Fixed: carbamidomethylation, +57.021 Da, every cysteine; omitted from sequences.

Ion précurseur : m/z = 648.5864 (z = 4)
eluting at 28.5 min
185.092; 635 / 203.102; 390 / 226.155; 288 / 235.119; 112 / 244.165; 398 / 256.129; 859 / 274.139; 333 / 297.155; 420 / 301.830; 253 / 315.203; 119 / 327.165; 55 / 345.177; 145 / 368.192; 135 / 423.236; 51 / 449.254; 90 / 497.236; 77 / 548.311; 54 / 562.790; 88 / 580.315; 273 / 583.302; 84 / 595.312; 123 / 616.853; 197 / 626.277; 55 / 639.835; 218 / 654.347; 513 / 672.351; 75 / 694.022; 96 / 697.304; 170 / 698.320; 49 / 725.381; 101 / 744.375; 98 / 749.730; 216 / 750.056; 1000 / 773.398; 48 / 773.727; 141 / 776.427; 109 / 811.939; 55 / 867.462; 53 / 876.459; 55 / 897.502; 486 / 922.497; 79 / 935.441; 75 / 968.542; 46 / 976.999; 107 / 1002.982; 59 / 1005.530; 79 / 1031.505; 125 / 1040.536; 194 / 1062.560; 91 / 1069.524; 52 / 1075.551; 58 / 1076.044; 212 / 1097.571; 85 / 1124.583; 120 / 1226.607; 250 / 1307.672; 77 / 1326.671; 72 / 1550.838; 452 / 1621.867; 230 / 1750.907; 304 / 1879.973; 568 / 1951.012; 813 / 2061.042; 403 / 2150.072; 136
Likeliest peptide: TTAAPAQAEEAPKVEEAPKVEEAPK (0.99)
Formula: C112H183N29O41
Calculated mass: 2590.3126 Da
Precursor error: +1.5 ppm
Cleavages seen: 16 of 24
Organism: Sordaria macrospora
Measured neutral mass: 2590.316 Da
Matched peaks: 244.165 y2, 315.203 y3, 672.351 y6, 897.502 y8, 449.254 y8²⁺, 968.542 y9, 1097.571 y10, 1226.607 y11, 1550.838 y14, 1621.867 y15, 1750.907 y16, 1879.973 y17, 1951.012 y18, 2150.072 y20, 1075.551 y20²⁺, 749.730 y21³⁺, 773.398 y22³⁺, 203.102 b2, 274.139 b3, 345.177 b4, 226.155 y2-H2O, 654.347 y6-H2O, 1307.672 y12-H2O, 867.462 y16-NH3²⁺, 2061.042 y19-H2O, 1031.505 y19-NH3²⁺, 185.092 b2-H2O, 256.129 b3-H2O, 327.165 b4-H2O, 297.155 int. PAQ, 368.192 int. APAQ, 497.236 int. PAQAE, 626.277 int. PAQAEE

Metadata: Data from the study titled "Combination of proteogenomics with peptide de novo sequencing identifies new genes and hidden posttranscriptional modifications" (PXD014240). Sample organism: Sordaria macrospora. Proteins were proteolysed with trypsin.